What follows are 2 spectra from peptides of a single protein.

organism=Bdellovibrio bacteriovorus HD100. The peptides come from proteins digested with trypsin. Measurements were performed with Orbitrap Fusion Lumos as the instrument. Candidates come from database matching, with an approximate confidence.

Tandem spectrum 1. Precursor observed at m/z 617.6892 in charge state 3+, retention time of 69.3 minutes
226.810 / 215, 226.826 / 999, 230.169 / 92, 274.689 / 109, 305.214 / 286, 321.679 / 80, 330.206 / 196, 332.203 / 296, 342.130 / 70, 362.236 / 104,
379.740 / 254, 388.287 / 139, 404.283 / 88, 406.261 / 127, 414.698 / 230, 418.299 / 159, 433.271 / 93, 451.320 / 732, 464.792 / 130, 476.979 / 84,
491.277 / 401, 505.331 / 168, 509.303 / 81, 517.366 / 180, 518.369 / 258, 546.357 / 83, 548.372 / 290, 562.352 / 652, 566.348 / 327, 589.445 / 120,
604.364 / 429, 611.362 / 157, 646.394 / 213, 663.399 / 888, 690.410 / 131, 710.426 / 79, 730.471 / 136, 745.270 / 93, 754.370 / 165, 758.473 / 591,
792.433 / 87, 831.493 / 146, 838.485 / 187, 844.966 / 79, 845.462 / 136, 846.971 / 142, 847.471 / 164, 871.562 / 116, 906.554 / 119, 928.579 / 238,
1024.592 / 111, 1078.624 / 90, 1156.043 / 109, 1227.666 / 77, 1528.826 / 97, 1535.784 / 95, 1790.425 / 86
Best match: (tmtpro)-TVGPVLGMEPDK(tmtpro)
Reliability: 0.99
Peak labels: 305.21 [tag ion], 332.20 [y3++], 342.13 [internal EPD], 406.26 [b1+], 451.32 [y1+], 505.33 [b2+], 562.35 [b3+], 566.35 [y2+], 663.40 [y3+], 758.47 [b5+], 871.56 [b6+], 928.58 [b7+]

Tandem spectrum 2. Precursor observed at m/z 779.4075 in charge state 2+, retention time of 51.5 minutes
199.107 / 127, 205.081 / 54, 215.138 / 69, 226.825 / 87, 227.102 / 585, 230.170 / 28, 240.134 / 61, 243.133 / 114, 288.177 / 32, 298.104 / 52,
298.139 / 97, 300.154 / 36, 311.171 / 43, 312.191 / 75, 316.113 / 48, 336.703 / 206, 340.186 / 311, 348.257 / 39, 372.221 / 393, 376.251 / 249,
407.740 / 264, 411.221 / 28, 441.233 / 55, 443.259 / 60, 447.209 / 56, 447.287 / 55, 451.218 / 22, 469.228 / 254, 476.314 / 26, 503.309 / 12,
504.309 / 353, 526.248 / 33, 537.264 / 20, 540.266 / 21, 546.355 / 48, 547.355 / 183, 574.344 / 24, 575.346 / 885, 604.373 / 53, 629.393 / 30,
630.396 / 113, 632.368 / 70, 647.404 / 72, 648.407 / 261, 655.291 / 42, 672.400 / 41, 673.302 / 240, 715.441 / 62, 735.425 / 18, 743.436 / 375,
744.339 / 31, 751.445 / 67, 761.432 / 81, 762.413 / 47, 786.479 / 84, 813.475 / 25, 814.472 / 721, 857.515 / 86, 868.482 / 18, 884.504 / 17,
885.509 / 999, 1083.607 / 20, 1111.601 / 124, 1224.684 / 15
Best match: (tmtpro)-AQAPAAAPEIEGE
Reliability: 0.99
Peak labels: 199.11 [internal PE-CO], 205.08 [y2+], 215.14 [internal EI-CO], 227.10 [internal PE], 240.13 [internal APA], 243.13 [internal EI], 298.14 [internal APE], 300.15 [internal IEG], 311.17 [internal APAA], 316.11 [y3-H2O+], 340.19 [internal PEI], 348.26 [a1+], 376.25 [b1+], 411.22 [internal APEI], 447.21 [y4+], 469.23 [internal PEIE], 476.31 [a2+], 504.31 [b2+], 526.25 [internal PEIEG], 537.26 [internal PAAAPE], 547.36 [a3+], 575.35 [b3+], 655.29 [y6-H2O+], 672.40 [b4+], 673.30 [y6+], 715.44 [a5+], 743.44 [b5+], 744.34 [y7+], 786.48 [a6+], 814.47 [b6+], 857.52 [a7+], 868.48 [b7-NH3+], 885.51 [b7+], 1083.61 [a9+], 1111.60 [b9+], 1224.68 [b10+]

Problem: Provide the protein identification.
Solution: Penicillin-binding protein (Bd2460, Q6MKD9).

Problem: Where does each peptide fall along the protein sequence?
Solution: TVGPVLGMEPDK (101-112), AQAPAAAPEIEGE (649-661).

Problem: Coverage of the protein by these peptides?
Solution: Covered residues: 25/661 (4%).